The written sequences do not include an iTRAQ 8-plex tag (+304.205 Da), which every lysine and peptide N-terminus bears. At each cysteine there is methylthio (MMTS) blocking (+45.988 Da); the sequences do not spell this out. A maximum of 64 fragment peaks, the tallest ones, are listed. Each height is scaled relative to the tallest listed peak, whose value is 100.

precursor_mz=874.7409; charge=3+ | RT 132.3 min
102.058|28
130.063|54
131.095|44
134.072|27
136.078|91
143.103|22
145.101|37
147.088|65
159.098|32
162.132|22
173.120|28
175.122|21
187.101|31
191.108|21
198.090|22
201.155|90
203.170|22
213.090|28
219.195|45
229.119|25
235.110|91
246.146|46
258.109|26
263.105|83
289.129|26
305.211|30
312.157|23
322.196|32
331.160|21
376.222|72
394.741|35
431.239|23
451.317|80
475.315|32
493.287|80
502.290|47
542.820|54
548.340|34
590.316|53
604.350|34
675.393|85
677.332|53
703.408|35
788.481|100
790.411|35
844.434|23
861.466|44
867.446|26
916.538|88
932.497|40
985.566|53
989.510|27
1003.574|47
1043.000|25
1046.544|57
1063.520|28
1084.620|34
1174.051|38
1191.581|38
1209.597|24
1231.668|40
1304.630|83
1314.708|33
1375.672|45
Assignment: NEELAANYLLDHMHEFDEQ [very high]
PTMs: only the fixed ones
Chemical formula: C107[13C]7H168N29[15N]O39S
Mass error: -0.1 ppm
Intensity explained: 19%
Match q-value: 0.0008
Residues the ladder does not order: N1-E3, L9-H12, M13-E15, F16-D17, E18-Q19
Fragment ions:
- 136.08: imm(Y)
- 1046.54: b7+
- 677.33: b3+
- 861.47: b5+
- 932.50: b6+
- 1191.58: b8-H2O+
- 1174.05: b17++
- 790.41: b4+
- 305.21: cleaved tag
- 258.11: y2-H2O+
- 1043.00: b15++
- 1209.60: b8+
- 844.43: b12++

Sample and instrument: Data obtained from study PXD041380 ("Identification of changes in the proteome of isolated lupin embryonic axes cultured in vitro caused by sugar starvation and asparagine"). Organisms in this study: Lupinus albus and Lupinus mutabilis. Proteins were proteolysed with trypsin. Data acquired on Q Exactive.